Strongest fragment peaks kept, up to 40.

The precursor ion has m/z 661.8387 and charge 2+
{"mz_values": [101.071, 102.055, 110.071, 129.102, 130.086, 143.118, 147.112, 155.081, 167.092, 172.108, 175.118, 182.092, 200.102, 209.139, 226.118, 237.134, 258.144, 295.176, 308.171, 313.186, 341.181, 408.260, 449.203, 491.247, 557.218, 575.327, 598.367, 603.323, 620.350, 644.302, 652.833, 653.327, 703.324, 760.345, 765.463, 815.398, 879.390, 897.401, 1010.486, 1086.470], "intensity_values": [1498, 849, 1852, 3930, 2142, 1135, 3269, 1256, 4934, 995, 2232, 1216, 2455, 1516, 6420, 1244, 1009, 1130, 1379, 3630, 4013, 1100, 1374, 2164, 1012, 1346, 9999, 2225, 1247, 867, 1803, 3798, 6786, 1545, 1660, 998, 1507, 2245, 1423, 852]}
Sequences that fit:
1) QAILH(cam)PDTNEK: 90%
Elemental formula: C56H91N17O20 | Monoisotopic mass: 1321.6626 Da | Precursor error: +0.2 ppm | Matched intensity: 58% | Backbone bonds with an ion: 6 of 10 | From protein: Sideroflexin-5 (Sfxn5, Q925N0) | Measured neutral mass: 1321.663 Da | Order not shown by the fragments: Q1-A2, P6-D7, T8-E10
Interpreted peaks: 101.071 -> a1 | 102.055 -> E immonium | 110.071 -> H immonium | 129.102 -> y1-H2O | 130.086 -> y1-NH3 | 147.112 -> y1 | 172.108 -> a2 | 182.092 -> b2-H2O | 200.102 -> b2 | 258.144 -> y2-H2O | 295.176 -> b3-H2O | 308.171 -> internal LH(cam) | 313.186 -> b3 | 408.260 -> b4-H2O | 449.203 -> y7(2+) | 491.247 -> y4 | 557.218 -> internal PDTNE | 603.323 -> b5-NH3 | 620.350 -> b5 | 652.833 -> parent-H2O(2+) | 653.327 -> parent-NH3(2+) | 703.324 -> y6 | 815.398 -> b7-NH3 | 879.390 -> y7-H2O | 897.401 -> y7 | 1010.486 -> y8

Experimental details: In terms of species, the sample is from Mus musculus. Recorded for this sample: genotype: wild type. Protein cleavage by trypsin. These are HCD spectra acquired on Q Exactive Plus.